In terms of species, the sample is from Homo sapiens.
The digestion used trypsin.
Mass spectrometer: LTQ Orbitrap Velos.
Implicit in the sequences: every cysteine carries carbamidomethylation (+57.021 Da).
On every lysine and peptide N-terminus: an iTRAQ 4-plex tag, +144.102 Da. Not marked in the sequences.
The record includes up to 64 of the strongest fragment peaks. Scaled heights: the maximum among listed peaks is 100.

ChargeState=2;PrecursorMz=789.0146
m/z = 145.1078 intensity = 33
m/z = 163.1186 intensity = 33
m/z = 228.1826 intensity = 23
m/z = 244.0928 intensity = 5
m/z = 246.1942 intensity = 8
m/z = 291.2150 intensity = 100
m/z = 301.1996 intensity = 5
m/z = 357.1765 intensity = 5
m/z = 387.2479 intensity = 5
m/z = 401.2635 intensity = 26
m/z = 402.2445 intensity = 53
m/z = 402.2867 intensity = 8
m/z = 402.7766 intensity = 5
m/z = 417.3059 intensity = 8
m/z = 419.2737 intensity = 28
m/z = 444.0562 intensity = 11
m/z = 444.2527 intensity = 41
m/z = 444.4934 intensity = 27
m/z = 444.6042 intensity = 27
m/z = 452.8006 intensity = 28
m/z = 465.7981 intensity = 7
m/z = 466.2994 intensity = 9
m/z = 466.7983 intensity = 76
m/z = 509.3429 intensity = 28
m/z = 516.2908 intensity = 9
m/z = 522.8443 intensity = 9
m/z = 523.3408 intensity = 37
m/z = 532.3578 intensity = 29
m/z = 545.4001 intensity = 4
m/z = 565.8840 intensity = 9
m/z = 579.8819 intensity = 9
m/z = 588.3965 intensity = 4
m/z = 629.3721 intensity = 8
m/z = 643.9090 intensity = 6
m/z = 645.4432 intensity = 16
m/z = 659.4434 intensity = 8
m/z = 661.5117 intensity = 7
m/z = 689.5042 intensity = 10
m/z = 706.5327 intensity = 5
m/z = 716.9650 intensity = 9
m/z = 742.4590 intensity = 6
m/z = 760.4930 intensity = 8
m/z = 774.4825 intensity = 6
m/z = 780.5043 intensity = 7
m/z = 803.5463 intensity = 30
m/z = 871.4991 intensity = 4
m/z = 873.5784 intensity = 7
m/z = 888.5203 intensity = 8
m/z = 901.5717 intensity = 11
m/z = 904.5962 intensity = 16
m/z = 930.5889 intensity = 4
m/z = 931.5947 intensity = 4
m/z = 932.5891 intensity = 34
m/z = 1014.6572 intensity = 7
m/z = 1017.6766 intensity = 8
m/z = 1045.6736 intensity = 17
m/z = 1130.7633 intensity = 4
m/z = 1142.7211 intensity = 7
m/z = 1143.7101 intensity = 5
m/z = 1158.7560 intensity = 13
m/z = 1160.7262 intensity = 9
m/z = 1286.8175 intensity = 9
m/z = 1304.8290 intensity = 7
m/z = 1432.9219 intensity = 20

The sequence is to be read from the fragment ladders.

The 2+ precursor ion, m/z 789.0146, has neutral mass 1576.015 Da.

For the y series, read from the C-terminus and start from water plus a proton (19.018):
y1 291.2150: +272.1972 = K(+144.10)
y2 419.2737: +128.0587 = Q
y3 532.3578: +113.0841 = L/I
y4 645.4432: +113.0854 = L/I
y5 774.4825: +129.0393 = E
y6 888.5203: +114.0378 = N
y7 1160.7262: +272.2059 = K(+144.10)
Difference between MH+ and the last y ion: 416.30 = K(+144.10) with the terminal +144.10

Reading the b ions from the N-terminus, with a proton (1.007) as the start:
b1 417.3059: +416.2986 = K(+144.10) with the terminal +144.10
b2 689.5042: +272.1983 = K(+144.10)
b3 803.5463: +114.0421 = N
b4 932.5891: +129.0428 = E
b5 1045.6736: +113.0845 = L/I
b6 1158.7560: +113.0824 = L/I
b7 1286.8175: +128.0615 = Q
MH+ - H2O - last b ion: 272.19 = K(+144.10)

Calculated mass 1576.016 Da; matched peptide KKNELLQK. Note that the steps do not separate L from I.

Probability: 99%
Peak annotations:
whole tag	145.11
int NE	244.09
y1+	291.22
int NEL	357.18
int KN	387.25
y2-H2O+	401.26
y2-NH3+	402.24
b1+	417.31
y2+	419.27
b4++	466.80
int KNE	516.29
b5++	523.34
y3+	532.36
b6++	579.88
int KNEL	629.37
b7++	643.91
y4+	645.44
a2+	661.51
b2+	689.50
y5+	774.48
p-NH3++	780.50
b3+	803.55
y6-NH3+	871.50
y6+	888.52
a4+	904.60
b4+	932.59
a5+	1017.68
b5+	1045.67
a6+	1130.76
y7-H2O+	1142.72
b6+	1158.76
y7+	1160.73
b7+	1286.82